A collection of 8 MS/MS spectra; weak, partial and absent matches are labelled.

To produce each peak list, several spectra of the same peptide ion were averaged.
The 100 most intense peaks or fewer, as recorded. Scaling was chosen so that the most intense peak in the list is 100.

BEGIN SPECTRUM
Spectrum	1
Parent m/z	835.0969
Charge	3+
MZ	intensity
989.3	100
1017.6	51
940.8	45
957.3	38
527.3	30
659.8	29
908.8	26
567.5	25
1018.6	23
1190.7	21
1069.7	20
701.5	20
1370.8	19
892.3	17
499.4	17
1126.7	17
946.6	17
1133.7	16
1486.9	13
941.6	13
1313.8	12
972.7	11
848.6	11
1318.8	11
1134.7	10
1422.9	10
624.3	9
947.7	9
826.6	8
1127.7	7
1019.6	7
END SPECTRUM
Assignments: y6 (701.5) | y7 +M(ox) (848.6) | y10 +PST (1133.7) | y10^2 (567.5) | y11 +G (1190.7) | y13 +GA (1318.8) | y15 +PA (1486.9) | y18^2 +PQA (892.3) | y19^2 +P (940.8) | y20^2 +P (989.3) | b4 (527.3) | b5 +P (624.3) | b8 +PPQ (946.6) | b9 +A (1017.6) | b13 (1313.8) | b14 +G (1370.8) | a4 (499.4) | y13^2 or y20^3 (659.8) | b8+i (947.7) | y10+i (1134.7)
ID: LFEHPPPQAPAGAGPSTM(ox)TVTRPK (fairly high)
Matched intensity: 73%

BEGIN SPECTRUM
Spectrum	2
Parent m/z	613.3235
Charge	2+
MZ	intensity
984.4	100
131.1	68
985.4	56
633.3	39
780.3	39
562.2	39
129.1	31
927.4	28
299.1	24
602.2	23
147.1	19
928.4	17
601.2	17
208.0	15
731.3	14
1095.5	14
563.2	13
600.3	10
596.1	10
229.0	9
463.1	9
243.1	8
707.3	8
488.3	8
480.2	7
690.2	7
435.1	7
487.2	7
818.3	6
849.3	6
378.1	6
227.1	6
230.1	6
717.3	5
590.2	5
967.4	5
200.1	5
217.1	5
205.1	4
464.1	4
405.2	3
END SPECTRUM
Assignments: y1 +K (147.1) | y5 (562.2) | y6 +A (633.3) | y7 +F (780.3) | y8 +F (927.4) | y9 +G (984.4) | b3 +LQG (299.1) | b8 (849.3) | y1-H2O (129.1) | y4-H2O (487.2) | y4-NH3 (488.3) | y9-NH3 (967.4) | y10-NH3 (1095.5) | y5+i (563.2) | y8+i (928.4) | y9+i (985.4)
ID: LQGFFAGQVMK (high)
Matched intensity: 62%

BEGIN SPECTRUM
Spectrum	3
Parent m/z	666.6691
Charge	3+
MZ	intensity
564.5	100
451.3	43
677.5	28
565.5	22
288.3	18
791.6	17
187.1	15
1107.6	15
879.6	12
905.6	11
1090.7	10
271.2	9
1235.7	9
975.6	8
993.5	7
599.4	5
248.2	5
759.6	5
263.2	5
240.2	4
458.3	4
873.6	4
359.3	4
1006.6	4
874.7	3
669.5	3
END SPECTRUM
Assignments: y2 +LR (288.3) | y3 +Y (451.3) | y4 +L (564.5) | y5 +I (677.5) | y6 +N (791.6) | y7 +N (905.6) | y9 +DS (1107.6) | y11 +GA (1235.7) | b10 (1006.6) | y2-NH3 (271.2) | y8-NH3 (975.6) | y9-NH3 (1090.7) | b9-H2O (873.6) | a2 (187.1) | y4+i (565.5)
ID: LTDFGTQGADSNNILYLR (high)
Matched intensity: 84%

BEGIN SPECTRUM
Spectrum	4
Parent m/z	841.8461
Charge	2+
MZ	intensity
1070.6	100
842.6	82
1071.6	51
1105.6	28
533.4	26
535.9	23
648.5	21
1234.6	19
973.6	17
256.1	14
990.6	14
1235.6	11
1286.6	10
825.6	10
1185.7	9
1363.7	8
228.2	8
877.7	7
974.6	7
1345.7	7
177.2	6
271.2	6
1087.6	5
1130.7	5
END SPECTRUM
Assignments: y4 (533.4) | y5 +D (648.5) | y8 +NDL (990.6) | y9 +D (1105.6) | y10 +E (1234.6) | y11 +E (1363.7) | y8-NH3 (973.6) | y9-H2O (1087.6) | y11-H2O (1345.7) | a2 (177.2) | y8-NH3+i (974.6) | y10+i (1235.6)
ID: M(ox)GDEEDNDLDLSWK (fairly high)
Matched intensity: 34%

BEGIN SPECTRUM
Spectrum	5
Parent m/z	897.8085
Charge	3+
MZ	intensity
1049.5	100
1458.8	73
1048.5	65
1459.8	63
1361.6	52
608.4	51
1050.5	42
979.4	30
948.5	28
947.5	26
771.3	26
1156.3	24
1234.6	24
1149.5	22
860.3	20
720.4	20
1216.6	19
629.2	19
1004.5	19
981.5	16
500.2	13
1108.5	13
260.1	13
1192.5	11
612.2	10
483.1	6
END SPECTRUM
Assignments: y8 (979.4) | y9 +E (1108.5) | y12 +PVG (1361.6) | y13 +P (1458.8) | y17^2 (981.5) | y20^2 +HIV (1156.3) | y23^3 +PVA (860.3) | b5^2 (260.1) | b9 (1004.5) | b5-H2O (500.2) | b11-NH3 (1216.6) | b11-H2O^2 or b17-H2O^3 (608.4) | y20^3 or y14-H2O^2 (771.3) | y13+i (1459.8)
ID: LPVAHIVC(cam)NQTPPVGEKPSLMTFR (fairly high)
Matched intensity: 54%

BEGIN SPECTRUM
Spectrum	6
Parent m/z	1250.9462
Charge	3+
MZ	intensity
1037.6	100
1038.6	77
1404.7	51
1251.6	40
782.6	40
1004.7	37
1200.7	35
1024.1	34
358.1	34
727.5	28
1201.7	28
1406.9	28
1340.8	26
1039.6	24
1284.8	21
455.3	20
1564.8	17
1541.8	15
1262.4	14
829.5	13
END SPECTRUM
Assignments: y7 (727.5) | y10 +PNV (1037.6) | y11 +Y (1200.7) | y13 +GM(ox) (1404.7) | b3 +LED (358.1) | b8 (1004.7) | b13^2 (782.6) | y10+i (1038.6) | y11+i (1201.7)
ID: LEDLETFRPEEGM(ox)ILANATSLGM(ox)YPNVDGTPIPK (low)

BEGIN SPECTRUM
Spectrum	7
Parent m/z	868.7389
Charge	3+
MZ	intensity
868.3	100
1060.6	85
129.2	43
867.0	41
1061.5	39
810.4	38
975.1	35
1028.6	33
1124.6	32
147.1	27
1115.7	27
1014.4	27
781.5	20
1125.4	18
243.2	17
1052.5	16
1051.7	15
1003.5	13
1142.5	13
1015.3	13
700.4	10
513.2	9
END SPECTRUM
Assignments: y1 +K (147.1) | y8 (1014.4) | y9 +K (1142.5) | y12^2 +DAA (700.4) | y13^2 +Y (781.5) | y14^2 +G (810.4) | y17^2 +TDL (975.1) | y19^2 +GN(deam) (1060.6) | y1-H2O (129.2) | y20^2 or y9-H2O (1124.6) | y8+i (1015.3)
ID: LLEQGN(deam)TDLGYDAAKDEYVDM(ox)VK (low); alternatively LLEQ(deam)GNTDLGYDAAKDEYVDM(ox)VK (very low)

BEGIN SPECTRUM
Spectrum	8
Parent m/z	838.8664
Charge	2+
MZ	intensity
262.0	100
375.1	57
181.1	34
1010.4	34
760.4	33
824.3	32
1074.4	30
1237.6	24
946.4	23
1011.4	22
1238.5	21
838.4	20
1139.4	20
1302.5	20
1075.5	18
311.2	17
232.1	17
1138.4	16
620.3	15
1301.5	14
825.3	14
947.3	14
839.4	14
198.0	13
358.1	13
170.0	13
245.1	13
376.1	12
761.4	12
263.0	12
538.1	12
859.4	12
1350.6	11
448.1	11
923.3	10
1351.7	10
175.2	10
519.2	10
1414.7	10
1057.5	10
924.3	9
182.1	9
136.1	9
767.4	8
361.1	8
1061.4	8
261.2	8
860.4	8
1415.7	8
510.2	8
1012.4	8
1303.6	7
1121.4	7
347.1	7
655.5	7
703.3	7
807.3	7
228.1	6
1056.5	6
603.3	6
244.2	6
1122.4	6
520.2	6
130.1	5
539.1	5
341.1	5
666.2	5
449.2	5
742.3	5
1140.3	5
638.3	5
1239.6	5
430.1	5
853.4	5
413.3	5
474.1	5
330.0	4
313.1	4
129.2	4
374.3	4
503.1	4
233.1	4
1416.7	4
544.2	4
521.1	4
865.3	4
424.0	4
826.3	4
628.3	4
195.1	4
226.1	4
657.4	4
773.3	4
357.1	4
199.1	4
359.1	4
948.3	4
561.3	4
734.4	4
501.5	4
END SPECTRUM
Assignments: y1 +R (175.2) | y2 +G (232.1) | y3 +E (361.1) | y4 +S (448.1) | y5 +A (519.2) | y6 +T (620.3) | y7 +M(ox) (767.4) | y8 +G (824.3) | y9 +V (923.3) | y10 +S (1010.4) | y11 +Q(deam) (1139.4) | y12 +Y (1302.5) | b2 +NM(ox) (262.0) | b3 +L (375.1) | b4 +Y (538.1) | b7 +Q(deam)SV (853.4) | b9 +GM(ox) (1057.5) | y4-H2O (430.1) | y6-NH3 (603.3) | y8-NH3 (807.3) | y11-H2O (1121.4) | b2-H2O (244.2) | b2-NH3 (245.1) | b3-H2O (357.1) | b3-NH3 (358.1) | a3 (347.1) | a4 (510.2) | imm. Y (136.1) | b3-NH3+i (359.1) | b3+i (376.1) | b4+i (539.1) | y8+i (825.3) | y10+i (1011.4) | y12+i (1303.6)
ID: NM(ox)LYQ(deam)SVGM(ox)TASEGR (high)
Matched intensity: 46%

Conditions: The sample analysed here came from Zea mays. Method used for fragmentation: HCD. Expect fragment mass errors of up to 0.5 m/z.